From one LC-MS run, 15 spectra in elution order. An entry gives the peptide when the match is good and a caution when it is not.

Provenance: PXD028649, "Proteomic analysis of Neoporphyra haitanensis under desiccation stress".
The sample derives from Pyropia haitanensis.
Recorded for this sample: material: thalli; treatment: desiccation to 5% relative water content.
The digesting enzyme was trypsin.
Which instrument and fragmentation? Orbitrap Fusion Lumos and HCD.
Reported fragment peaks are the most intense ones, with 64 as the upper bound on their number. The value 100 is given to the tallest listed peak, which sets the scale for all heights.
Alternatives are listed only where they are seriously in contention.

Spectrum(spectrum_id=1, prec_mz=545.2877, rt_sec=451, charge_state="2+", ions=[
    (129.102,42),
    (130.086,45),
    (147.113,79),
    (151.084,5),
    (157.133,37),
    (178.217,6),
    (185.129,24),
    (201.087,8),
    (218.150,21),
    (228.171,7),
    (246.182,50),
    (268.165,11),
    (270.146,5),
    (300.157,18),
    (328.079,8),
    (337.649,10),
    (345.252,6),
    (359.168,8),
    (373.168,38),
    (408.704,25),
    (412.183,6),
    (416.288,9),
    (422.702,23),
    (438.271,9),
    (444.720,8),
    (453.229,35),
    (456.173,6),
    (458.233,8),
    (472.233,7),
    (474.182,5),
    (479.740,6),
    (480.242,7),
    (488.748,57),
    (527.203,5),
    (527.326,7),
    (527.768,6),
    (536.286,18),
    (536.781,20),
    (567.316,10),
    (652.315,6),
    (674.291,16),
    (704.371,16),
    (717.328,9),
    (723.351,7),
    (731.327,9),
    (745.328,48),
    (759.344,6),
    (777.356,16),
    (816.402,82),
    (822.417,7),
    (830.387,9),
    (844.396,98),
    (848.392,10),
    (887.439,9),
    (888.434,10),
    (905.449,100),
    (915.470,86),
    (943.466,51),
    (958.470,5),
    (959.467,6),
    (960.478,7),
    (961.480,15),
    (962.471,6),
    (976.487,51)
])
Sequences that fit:
1. LASNHEAVVK, carrying a sodium ion in place of a proton (+21.982 Da) at an undetermined site (0.90)
Peak identities: 905.449 is y8; 844.396 is b8; 915.470 is a9; 816.402 is a8; 147.113 is y1; 488.748 is y9^2+; 943.466 is b9; 976.487 is y9; 246.182 is y2; 745.328 is b7; 130.086 is y1-NH3; 129.102 is y1-H2O; 373.168 is b7^2+; 157.133 is a2; 453.229 is y8^2+; 185.129 is b2; 422.702 is b8^2+; 536.781 is precursor-NH3^2+; 536.286 is precursor-H2O^2+; 674.291 is b6; 704.371 is y6; 567.316 is y5; 337.649 is b6^2+; 887.439 is y8-H2O; 416.288 is y4; 444.720 is y8-NH3^2+; 480.242 is y9-H2O^2+ 13C; 472.233 is b9^2+; 228.171 is y2-H2O; 960.478 is y9-NH3 13C; 479.740 is y9-H2O^2+; 345.252 is y3; 959.467 is y9-NH3; 958.470 is y9-H2O

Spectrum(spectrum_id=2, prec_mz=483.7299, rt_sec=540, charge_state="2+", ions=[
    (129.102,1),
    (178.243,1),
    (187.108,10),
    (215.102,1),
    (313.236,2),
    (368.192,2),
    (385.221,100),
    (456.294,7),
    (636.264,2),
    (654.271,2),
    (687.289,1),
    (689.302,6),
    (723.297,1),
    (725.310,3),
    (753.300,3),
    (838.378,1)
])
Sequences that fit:
1. AGIAGEDSPK with a sodium ion in place of a proton (+21.982 Da) (unlocalised) (0.40)
Peak identities: 725.310 is y7; 636.264 is b7; 654.271 is y6; 723.297 is b8; 129.102 is y1-H2O

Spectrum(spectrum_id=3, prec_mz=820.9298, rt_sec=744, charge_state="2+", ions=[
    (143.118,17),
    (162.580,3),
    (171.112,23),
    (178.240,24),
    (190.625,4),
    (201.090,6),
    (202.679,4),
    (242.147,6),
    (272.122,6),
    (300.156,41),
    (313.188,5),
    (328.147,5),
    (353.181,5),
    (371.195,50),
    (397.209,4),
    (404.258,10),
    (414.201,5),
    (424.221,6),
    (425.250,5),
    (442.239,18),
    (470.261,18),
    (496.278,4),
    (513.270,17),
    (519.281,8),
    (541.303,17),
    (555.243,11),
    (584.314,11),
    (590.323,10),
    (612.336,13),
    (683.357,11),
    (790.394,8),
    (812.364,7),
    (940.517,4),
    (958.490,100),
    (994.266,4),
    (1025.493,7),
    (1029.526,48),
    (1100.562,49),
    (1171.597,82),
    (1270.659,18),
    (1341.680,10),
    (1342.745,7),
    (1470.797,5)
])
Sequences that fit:
1. GLEAPVGGPETASGQLR at M+2 (0.65)
Peak identities: 958.490 is y9; 1171.597 is y12; 371.195 is b4; 300.156 is b3; 171.112 is b2; 143.118 is a2; 242.147 is int QL; 353.181 is b4-H2O; 397.209 is int EAPV

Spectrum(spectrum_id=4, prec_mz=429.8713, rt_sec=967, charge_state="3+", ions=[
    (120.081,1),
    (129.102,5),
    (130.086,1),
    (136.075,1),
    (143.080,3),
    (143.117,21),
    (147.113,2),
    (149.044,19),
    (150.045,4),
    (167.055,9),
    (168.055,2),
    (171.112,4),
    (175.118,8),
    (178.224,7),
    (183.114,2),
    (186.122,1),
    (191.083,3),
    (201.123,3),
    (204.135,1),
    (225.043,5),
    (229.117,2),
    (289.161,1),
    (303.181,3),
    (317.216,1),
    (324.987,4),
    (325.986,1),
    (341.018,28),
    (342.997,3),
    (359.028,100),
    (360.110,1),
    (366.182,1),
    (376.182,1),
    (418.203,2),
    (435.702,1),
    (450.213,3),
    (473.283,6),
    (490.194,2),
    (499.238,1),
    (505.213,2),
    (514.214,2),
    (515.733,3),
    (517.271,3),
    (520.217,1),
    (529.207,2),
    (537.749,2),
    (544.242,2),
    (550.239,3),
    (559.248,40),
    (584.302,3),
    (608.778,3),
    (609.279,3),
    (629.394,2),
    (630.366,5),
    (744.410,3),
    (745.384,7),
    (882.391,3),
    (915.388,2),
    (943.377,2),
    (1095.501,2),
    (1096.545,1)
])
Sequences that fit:
1. AVSMSSTEGLQR, carrying a sodium ion in place of a proton (+21.982 Da) at an undetermined site (0.90)
Peak identities: 559.248 is y10^2+; 143.117 is a2; 175.118 is y1; 473.283 is y4; 171.112 is b2; 882.391 is y8-NH3; 303.181 is y2; 450.213 is y8^2+; 609.279 is y11^2+ 13C; 550.239 is y10-H2O^2+; 608.778 is y11^2+; 515.733 is y9^2+

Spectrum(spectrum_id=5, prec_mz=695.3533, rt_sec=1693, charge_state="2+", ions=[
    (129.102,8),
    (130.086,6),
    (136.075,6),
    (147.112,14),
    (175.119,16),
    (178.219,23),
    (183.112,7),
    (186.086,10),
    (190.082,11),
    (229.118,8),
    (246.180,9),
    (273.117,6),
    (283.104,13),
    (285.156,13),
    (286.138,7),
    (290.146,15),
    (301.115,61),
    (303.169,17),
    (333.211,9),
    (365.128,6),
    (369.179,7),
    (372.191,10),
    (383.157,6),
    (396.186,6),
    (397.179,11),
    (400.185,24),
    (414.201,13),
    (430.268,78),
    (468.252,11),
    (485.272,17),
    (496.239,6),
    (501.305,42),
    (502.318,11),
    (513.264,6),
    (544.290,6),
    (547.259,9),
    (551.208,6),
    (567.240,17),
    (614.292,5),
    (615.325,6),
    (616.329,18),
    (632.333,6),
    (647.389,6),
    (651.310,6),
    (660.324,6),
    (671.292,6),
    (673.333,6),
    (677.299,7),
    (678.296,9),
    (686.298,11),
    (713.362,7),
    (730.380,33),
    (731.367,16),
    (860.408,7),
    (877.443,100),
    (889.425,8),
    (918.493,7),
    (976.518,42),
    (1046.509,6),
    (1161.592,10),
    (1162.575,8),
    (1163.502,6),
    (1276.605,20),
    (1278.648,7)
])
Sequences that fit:
1. LN(deam)GQVFNDAPSVK (0.99)
Elemental formula: C61H96N16O21
Share of listed intensity explained: 63%
Protein match: Photosystem II CP47 reaction center protein (psbB, Q1XDG4)
Peak identities: 877.443 is y8; 430.268 is y4; 301.115 is int N(deam)GQ; 976.518 is y9; 501.305 is y5; 730.380 is y7; 400.185 is int N(deam)GQV; 1276.605 is y12; 616.329 is y6; 485.272 is a5; 147.112 is y1; 414.201 is b4; 285.156 is int GQV; 397.179 is b4-NH3; 1161.592 is y11; 186.086 is int GQ; 333.211 is y3; 246.180 is y2; 229.118 is b2; 129.102 is y1-H2O; 286.138 is b3; 860.408 is y8-NH3; 396.186 is b4-H2O; 513.264 is b5; 130.086 is y1-NH3; 496.239 is b5-NH3; 660.324 is b6

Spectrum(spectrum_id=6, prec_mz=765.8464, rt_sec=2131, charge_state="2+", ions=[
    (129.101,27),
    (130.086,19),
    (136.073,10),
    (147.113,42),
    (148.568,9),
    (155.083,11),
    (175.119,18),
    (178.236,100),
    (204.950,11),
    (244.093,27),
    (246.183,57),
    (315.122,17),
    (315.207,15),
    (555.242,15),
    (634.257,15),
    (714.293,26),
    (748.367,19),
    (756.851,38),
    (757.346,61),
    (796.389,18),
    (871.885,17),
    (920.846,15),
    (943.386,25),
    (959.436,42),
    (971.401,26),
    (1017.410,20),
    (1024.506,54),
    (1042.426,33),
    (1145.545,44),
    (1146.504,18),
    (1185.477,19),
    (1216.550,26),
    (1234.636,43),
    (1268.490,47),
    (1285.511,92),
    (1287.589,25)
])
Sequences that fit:
1. QDAAWYADAGVDVK + a sodium ion in place of a proton (+21.982 Da) (site open) (0.90)
Protein match: Uncharacterized protein (I4F81_001982, A0ACC3BPG3)
Peak identities: 1285.511 is b12; 757.346 is precursor-NH3^2+; 246.183 is y2; 1268.490 is b12-NH3; 1145.545 is y10; 959.436 is y9; 147.113 is y1; 756.851 is precursor-H2O^2+; 244.093 is b2; 129.101 is y1-H2O; 1216.550 is y11; 1287.589 is y12; 130.086 is y1-NH3; 796.389 is y8; 136.073 is imm Y

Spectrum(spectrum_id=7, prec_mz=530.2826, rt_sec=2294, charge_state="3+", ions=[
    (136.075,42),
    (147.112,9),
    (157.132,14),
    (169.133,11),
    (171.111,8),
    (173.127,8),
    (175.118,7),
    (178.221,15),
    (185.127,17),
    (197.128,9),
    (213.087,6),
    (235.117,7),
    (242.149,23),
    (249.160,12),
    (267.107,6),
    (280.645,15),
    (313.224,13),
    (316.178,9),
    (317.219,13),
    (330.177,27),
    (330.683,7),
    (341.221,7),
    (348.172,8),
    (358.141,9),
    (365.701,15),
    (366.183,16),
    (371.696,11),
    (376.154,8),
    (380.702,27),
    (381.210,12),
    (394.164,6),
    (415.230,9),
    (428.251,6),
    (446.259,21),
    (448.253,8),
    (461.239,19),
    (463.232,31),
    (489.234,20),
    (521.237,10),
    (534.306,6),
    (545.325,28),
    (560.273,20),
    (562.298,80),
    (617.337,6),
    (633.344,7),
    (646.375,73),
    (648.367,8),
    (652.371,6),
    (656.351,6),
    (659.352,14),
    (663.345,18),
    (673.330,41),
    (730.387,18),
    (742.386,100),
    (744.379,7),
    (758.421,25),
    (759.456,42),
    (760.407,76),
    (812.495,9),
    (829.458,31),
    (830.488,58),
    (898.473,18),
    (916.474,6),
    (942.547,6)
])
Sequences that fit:
1. ET(-h2o)YIALGVPTNSSVR (0.35)
2. E(-h2o)TYIALGVPTNSSVR (0.10)
3. ETYIALGVPT(-h2o)NSSVR (0.05)
Peak identities (first sequence): 742.386 is y7-H2O; 562.298 is y5; 760.407 is y7; 136.075 is imm Y; 829.458 is b8; 380.702 is y7^2+; 242.149 is int ALG; 560.273 is b5; 489.234 is b4; 461.239 is a4; 663.345 is y6; 898.473 is y9-H2O; 730.387 is b7; 185.127 is int IA; 157.132 is int IA-CO; 371.696 is y7-H2O^2+; 169.133 is int VP-CO; 358.141 is b3-H2O; 197.128 is int VP; 376.154 is b3; 448.253 is y4; 341.221 is int ALGV; 175.118 is y1; 916.474 is y9; 213.087 is b2

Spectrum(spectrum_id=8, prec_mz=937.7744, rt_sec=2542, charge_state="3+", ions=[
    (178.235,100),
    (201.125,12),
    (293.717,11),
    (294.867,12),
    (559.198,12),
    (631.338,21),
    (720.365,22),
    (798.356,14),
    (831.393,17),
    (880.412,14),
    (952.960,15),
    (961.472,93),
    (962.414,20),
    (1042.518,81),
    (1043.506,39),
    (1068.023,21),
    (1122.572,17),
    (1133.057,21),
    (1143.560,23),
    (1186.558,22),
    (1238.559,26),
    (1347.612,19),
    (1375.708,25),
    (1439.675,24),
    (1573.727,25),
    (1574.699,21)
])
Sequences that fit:
1. VGEDFENVPTKPEGFTPNAEVWNGR with a sodium ion in place of a proton (+21.982 Da) (unlocalised) (0.40)
Peak identities: 961.472 is y17^2+; 1042.518 is y9; 1143.560 is y10; 1068.023 is y19^2+; 631.338 is y5; 1347.612 is y24-H2O^2+; 952.960 is y17-NH3^2+; 798.356 is y14^2+

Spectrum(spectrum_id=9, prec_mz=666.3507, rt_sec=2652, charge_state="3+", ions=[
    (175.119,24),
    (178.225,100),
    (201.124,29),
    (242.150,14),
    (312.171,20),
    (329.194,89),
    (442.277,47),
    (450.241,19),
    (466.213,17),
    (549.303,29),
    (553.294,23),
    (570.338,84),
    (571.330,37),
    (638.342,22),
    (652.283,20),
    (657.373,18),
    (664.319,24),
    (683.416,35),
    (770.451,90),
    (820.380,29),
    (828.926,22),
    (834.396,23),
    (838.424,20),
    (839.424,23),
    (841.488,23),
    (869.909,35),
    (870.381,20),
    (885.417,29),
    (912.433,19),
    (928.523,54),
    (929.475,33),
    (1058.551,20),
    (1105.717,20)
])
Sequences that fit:
1. EPLQVAEATESASLQLPGR at M+1 (0.99)
Elemental formula: C85H142N24O31
Share of listed intensity explained: 58%
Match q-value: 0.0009
Protein match: Uncharacterized protein (I4F81_002549, A0ACC3BQ43)
Peak identities: 770.451 is y7; 329.194 is y3; 570.338 is y5; 928.523 is y9; 442.277 is y4; 683.416 is y6; 549.303 is b5-H2O; 201.124 is int SL; 175.119 is y1; 839.424 is b8 13C; 841.488 is y8; 828.926 is y16^2+; 638.342 is b6; 312.171 is y3-NH3; 838.424 is b8; 450.241 is b4-H2O; 242.150 is int LQ

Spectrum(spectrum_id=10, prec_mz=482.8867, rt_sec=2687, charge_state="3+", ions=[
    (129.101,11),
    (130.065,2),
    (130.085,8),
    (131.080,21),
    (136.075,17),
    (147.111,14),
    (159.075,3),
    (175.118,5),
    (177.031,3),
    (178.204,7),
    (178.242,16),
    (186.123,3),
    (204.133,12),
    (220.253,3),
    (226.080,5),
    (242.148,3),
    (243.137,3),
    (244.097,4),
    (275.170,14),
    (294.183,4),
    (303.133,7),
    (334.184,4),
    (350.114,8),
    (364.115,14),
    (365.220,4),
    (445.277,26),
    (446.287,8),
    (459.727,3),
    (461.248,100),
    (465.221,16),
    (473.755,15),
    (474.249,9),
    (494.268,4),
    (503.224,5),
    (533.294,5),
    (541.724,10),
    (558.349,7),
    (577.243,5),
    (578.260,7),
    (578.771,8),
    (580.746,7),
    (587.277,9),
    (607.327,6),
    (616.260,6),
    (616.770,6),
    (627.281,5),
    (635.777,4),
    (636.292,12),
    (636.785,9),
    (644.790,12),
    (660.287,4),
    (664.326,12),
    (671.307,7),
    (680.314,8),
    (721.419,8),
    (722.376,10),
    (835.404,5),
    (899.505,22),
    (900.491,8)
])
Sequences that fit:
1. SADSQAEILEAFK and a calcium ion in place of two protons (+37.947 Da), position not fixed by the fragments (0.90)
Protein match: Uncharacterized protein (I4F81_002976, A0ACC3BR62)
Peak identities: 131.080 is a2; 147.111 is y1; 644.790 is y11^2+; 587.277 is y10^2+; 130.085 is y1-NH3; 680.314 is y12^2+; 578.771 is y10-NH3^2+; 671.307 is y12-H2O^2+; 635.777 is y11-H2O^2+; 494.268 is y4; 294.183 is y2; 365.220 is y3; 159.075 is b2

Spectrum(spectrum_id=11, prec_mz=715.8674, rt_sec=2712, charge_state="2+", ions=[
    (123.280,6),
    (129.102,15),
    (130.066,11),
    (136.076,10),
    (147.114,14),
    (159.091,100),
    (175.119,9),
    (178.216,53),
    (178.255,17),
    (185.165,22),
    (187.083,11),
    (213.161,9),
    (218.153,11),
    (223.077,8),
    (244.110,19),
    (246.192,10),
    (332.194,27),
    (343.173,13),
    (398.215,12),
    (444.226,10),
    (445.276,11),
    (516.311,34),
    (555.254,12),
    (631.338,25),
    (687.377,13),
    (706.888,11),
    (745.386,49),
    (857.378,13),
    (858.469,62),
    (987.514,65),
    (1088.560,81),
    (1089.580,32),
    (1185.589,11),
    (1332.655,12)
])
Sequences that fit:
1. VGWTELNN(deam)ALNAK (0.95)
Elemental formula: C63H99N17O21
Share of listed intensity explained: 67%
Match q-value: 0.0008
Peak identities: 159.091 is imm W; 1088.560 is y10; 987.514 is y9; 858.469 is y8; 745.386 is y7; 516.311 is y5; 332.194 is y3; 631.338 is y6; 244.110 is int GW; 129.102 is a2; 147.114 is y1; 343.173 is b3; 555.254 is b5-H2O; 445.276 is y4; 218.153 is y2; 444.226 is b4

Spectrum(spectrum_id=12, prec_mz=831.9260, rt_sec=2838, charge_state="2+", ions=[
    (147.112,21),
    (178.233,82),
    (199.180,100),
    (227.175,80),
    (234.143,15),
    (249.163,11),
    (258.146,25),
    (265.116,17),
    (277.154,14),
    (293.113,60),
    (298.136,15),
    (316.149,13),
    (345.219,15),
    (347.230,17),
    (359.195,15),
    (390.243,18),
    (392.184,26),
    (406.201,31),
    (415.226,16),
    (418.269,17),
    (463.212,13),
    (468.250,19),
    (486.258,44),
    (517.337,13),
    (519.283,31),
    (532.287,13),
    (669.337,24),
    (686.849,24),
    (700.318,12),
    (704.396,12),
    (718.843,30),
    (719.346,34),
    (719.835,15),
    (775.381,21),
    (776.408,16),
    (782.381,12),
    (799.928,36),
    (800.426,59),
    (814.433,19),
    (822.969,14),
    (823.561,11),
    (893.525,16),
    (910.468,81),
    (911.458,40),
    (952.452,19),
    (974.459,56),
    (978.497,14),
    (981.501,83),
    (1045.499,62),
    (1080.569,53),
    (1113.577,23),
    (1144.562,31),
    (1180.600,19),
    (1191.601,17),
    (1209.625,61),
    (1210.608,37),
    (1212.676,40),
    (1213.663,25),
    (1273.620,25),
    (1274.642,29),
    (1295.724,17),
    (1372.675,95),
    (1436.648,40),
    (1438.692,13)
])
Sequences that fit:
1. LLYEVAPIGYVM(ox)EK and a sodium ion in place of a proton (+21.982 Da), position not fixed by the fragments (0.90)
Protein match: Uncharacterized protein (I4F81_012594, A0ACC3CJY5)
Peak identities: 199.180 is a2; 1372.675 is y12-CH4SO; 981.501 is y9-CH4SO; 910.468 is y8-CH4SO; 227.175 is b2; 1045.499 is y9; 800.426 is precursor-CH4SO^2+ 13C; 974.459 is y8; 1080.569 is y10-CH4SO; 1436.648 is y12; 799.928 is precursor-CH4SO^2+; 719.346 is y12^2+ 13C; 1144.562 is y10; 519.283 is b4; 718.843 is y12^2+; 1273.620 is y11; 147.112 is y1; 775.381 is y13^2+; 390.243 is b3; 298.136 is y2

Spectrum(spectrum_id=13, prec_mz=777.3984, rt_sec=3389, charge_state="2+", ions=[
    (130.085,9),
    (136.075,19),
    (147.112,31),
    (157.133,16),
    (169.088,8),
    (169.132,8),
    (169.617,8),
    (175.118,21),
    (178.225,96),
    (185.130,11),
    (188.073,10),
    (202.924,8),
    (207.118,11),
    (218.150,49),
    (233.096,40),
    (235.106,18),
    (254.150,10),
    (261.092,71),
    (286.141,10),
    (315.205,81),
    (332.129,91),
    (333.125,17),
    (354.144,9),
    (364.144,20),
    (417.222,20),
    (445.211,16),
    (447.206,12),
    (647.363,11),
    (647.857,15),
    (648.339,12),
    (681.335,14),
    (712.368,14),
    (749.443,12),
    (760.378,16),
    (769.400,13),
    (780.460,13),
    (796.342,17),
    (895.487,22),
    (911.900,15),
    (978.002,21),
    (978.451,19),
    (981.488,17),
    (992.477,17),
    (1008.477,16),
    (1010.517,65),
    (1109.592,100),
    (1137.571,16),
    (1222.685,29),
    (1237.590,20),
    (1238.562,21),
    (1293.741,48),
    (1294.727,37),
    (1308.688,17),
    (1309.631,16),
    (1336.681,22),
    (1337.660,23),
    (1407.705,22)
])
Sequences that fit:
1. MEAIVDDVLQTVAK with a sodium ion in place of a proton (+21.982 Da); the site is not settled (0.90)
Protein match: Uncharacterized protein (I4F81_005478, A0ACC3BZK3)
Peak identities: 1109.592 is y10; 332.129 is b3; 261.092 is b2; 1010.517 is y9; 218.150 is y2; 233.096 is a2; 147.112 is y1; 1222.685 is y11; 895.487 is y8; 1407.705 is b13; 1237.590 is b11; 417.222 is a4; 1008.477 is b9; 157.133 is int AI-CO; 445.211 is b4; 185.130 is int AI; 647.363 is y12^2+; 130.085 is y1-NH3

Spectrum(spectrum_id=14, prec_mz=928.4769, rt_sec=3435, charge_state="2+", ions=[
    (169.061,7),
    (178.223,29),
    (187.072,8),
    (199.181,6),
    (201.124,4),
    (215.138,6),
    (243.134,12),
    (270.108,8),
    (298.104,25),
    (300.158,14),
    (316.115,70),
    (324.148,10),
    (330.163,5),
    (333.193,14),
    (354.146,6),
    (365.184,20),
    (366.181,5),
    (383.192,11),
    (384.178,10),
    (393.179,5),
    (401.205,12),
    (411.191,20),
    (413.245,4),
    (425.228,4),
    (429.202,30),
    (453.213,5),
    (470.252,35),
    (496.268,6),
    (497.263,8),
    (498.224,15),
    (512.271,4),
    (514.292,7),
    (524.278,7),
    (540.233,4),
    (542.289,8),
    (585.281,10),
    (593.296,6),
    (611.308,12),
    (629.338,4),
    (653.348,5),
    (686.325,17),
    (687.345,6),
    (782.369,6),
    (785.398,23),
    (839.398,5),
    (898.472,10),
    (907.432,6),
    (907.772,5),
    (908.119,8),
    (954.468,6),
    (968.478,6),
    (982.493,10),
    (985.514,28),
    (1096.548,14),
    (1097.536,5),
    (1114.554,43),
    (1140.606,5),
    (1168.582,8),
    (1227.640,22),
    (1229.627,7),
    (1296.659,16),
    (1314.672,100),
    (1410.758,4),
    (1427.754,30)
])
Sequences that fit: none found

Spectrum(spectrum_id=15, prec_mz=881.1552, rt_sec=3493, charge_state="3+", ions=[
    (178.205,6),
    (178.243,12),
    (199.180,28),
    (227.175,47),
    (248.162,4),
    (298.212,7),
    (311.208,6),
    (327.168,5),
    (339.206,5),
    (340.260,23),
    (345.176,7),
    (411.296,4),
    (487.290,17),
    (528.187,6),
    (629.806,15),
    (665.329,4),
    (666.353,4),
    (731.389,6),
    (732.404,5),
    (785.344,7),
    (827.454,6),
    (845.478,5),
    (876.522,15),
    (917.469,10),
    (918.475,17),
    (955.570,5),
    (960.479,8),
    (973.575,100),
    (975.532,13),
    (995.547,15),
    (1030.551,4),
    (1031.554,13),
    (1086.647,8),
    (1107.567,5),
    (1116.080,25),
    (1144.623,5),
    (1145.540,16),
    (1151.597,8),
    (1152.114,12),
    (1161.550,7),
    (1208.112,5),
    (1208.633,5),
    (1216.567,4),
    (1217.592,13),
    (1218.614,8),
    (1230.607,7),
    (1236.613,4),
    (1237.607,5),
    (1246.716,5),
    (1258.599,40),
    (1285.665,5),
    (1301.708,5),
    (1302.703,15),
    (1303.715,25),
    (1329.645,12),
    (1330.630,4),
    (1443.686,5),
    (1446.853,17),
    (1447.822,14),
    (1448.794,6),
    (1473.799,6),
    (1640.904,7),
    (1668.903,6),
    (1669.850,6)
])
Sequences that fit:
1. LLLAPGEEDEKPAGLIPPLTFGLTK, carrying a sodium ion in place of a proton (+21.982 Da) at an undetermined site (0.40)
Peak identities: 973.575 is y9; 227.175 is b2; 199.180 is a2; 1116.080 is y21^2+; 340.260 is b3; 487.290 is y9^2+; 876.522 is y8; 1217.592 is b11; 1151.597 is y22^2+; 960.479 is b9; 1086.647 is y10; 298.212 is int LLA; 1668.903 is b16; 1107.567 is y21-NH3^2+; 955.570 is y9-H2O; 339.206 is int LAPG; 248.162 is y2; 411.296 is b4; 1030.551 is b20-NH3^2+